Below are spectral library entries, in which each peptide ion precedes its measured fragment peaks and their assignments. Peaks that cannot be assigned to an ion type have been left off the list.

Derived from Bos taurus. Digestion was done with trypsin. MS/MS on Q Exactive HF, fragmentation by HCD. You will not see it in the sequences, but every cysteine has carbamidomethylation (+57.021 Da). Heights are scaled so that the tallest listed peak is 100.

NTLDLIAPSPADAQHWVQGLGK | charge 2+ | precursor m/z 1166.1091
110.071 6 Imm-H
188.103 7 a2
204.135 8 y2
216.098 23 b2
311.171 11 b3-H2O
329.183 11 b3
330.163 7 int. TLD
342.201 10 int. LDL
374.239 9 y4
426.195 14 b4-H2O
427.181 11 b4-NH3
444.208 60 b4
502.289 6 y5
529.299 12 a5
539.280 18 b5-H2O
540.268 12 b5-NH3
557.291 41 b5
601.368 8 y6
611.315 8 y11-NH3++
652.366 9 b6-H2O
653.354 8 b6-NH3
670.373 14 b6
703.862 9 y13++
724.389 9 b7-NH3
741.409 9 b7
787.449 11 y7
795.908 9 y15++
796.406 15 y15++ isotope
831.422 11 y16++
924.502 13 y8
1123.605 16 y10
1406.715 19 y13
1493.745 11 y14
1572.805 9 y15-H2O
1573.791 12 y15-NH3
1590.800 100 y15
1661.848 50 y16
1774.930 12 y17
Conf.: 0.99

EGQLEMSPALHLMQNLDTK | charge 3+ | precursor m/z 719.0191
110.071 42 Imm-H
129.102 48 y1-H2O
147.113 39 y1
169.060 25 b2-H2O
248.161 52 y2
297.119 100 b3-H2O
315.129 38 b3
550.284 16 y9++
690.868 52 y12++
734.388 27 y13++
799.906 28 y14++
849.409 38 y7
855.918 19 y15-NH3++
962.500 38 y8
1099.559 48 y9
Conf.: 0.99

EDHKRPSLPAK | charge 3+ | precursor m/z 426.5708
110.072 100 Imm-H
129.103 86 y1-H2O
130.087 60 y1-NH3
147.113 64 y1
169.098 11 int. PA
185.093 10 int. PS
218.152 13 y2
227.068 14 b2-H2O
315.202 23 y3
324.662 10 b5-H2O++
345.216 24 y9+++
364.124 10 b3-H2O
383.556 10 y10+++
420.567 39 precursor-H2O+++
448.791 21 y8++
473.249 55 b8-H2O++
482.258 18 b8++
517.314 15 y9++
521.780 17 b9-H2O++
557.290 16 b10-H2O++
557.781 18 b10-NH3++
566.299 14 b10++
935.505 9 a8
945.497 14 b8-H2O
963.506 12 b8
Conf.: 0.99